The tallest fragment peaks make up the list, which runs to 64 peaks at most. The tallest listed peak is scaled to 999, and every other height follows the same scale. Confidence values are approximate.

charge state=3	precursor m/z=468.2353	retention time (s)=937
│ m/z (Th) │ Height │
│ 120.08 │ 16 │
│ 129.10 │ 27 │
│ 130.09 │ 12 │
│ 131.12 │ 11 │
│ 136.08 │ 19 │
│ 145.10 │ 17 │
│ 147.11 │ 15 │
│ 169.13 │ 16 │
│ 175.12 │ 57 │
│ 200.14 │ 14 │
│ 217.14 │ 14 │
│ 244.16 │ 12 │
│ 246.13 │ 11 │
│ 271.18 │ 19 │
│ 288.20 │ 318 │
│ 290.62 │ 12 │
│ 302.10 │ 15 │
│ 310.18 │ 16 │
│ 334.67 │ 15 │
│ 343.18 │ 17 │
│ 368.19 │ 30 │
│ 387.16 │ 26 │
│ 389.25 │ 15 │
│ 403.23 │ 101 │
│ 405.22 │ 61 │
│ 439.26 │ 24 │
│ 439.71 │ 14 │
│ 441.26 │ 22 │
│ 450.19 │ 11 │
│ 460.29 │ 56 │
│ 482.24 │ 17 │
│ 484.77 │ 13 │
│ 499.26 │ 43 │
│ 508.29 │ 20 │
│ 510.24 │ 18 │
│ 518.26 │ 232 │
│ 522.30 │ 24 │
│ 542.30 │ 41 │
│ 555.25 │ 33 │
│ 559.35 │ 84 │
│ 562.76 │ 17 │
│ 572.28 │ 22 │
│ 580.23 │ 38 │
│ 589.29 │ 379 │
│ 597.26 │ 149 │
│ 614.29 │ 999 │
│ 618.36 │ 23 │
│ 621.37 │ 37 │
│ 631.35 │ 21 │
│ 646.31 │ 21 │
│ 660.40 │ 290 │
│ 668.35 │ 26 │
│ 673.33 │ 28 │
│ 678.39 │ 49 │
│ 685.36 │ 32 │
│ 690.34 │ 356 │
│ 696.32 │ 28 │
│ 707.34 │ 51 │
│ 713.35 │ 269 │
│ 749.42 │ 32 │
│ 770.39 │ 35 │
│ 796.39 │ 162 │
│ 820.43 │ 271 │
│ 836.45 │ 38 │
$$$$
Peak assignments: y1 +R = 175.12, y2 +L = 288.20, y3 +D = 403.23, y4 +D = 518.26, y5 +A = 589.29, y6 +T = 690.34, y9^2+ +DDV = 510.24, b4 = 499.26, b5 +D = 614.29, b6 +V = 713.35, y2-17 = 271.18, b4-17 = 482.24, b5-17 = 597.26, b7-18 = 796.39, a2 = 200.14, a6 = 685.36, int(ADD) = 302.10, int(RDD) = 387.16
Peptide: NLRDDVTADDLR
P(correct): 99%
Calculated monoisotopic mass: 1401.6848 Da
Precursor mass error: -0.5 ppm
Backbone bonds with an ion: 9 of 11
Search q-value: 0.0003
Protein match: RRM domain-containing protein (PPAR00522_LOCUS6060, A0A7S0UWD7)
Protein positions: 16-27
Precursor neutral mass: 1401.684 Da
Residues the ladder does not order: N1-R3

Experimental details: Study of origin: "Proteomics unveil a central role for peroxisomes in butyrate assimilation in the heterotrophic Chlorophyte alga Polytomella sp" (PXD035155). The biological material was derived from Polytomella sp. SAG 198.80. Total cell proteins stacked in 12% SDS-PAGE, in-gel trypsin digestion; nanoLC-MS/MS on Ultimate 3000 RSLCnano with C18 column (80 min gradient) and Q Exactive HF; label-free MS1 quantification. Conditions of this sample: strain: SAG 198.80; material: cells; medium: HBP medium with butyrate (1 gC/L); time: exponential growth phase. Proteolytic enzyme: trypsin. The measurements were made on Q Exactive HF.